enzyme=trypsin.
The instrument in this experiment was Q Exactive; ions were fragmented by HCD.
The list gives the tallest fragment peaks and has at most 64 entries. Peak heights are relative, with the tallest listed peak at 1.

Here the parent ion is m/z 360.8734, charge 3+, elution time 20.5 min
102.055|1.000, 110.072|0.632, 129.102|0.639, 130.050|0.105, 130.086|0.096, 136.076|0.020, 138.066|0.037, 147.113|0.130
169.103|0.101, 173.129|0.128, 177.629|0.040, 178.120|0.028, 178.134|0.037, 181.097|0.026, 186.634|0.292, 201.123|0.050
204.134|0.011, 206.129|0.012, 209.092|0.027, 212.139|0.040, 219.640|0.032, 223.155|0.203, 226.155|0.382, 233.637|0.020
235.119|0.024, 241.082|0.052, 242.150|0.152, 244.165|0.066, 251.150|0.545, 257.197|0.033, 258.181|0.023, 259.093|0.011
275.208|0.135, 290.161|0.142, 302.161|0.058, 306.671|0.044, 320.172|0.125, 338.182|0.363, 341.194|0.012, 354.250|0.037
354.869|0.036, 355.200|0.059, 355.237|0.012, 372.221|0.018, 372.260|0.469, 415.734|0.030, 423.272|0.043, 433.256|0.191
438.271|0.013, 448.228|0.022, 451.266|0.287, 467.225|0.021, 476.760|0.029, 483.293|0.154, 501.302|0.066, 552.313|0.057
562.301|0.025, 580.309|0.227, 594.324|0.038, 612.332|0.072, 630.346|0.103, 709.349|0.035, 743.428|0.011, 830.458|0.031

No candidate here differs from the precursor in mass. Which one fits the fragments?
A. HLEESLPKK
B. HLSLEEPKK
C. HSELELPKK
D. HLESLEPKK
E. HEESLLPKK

Answer: B, HLSLEEPKK. How many b and y ions does each candidate match? 8 for A, 15 for B, 6 for C, 11 for D and 5 for E.

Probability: 99%
Peak annotations: 102.06 Imm-E | 129.10 y1-H2O | 110.07 Imm-H | 251.15 b2 | 372.26 y3 | 226.16 internal PK | 338.18 b3 | 186.63 y3++ | 451.27 b4 | 580.31 b5 | 223.16 a2 | 433.26 b4-H2O | 483.29 y4-H2O | 242.15 y4-H2O++ | 275.21 y2 | 147.11 y1 | 173.13 internal LS-CO | 320.17 b3-H2O | 630.35 y5 | 130.09 y1-NH3 | 612.33 y5-H2O | 501.30 y4 | 355.20 p-NH3+++ | 552.31 a5 | 241.08 internal EE-H2O | 201.12 internal LS | 306.67 y5-H2O++ | 423.27 a4 | 354.25 y3-H2O | 354.87 p-H2O+++ | 709.35 b6 | 257.20 y2-H2O | 830.46 y7 | 415.73 y7++ | 178.12 y3-NH3++ | 562.30 b5-H2O | 258.18 y2-NH3 | 372.22 y6++ | 355.24 y3-NH3 | 259.09 internal EE | 743.43 y6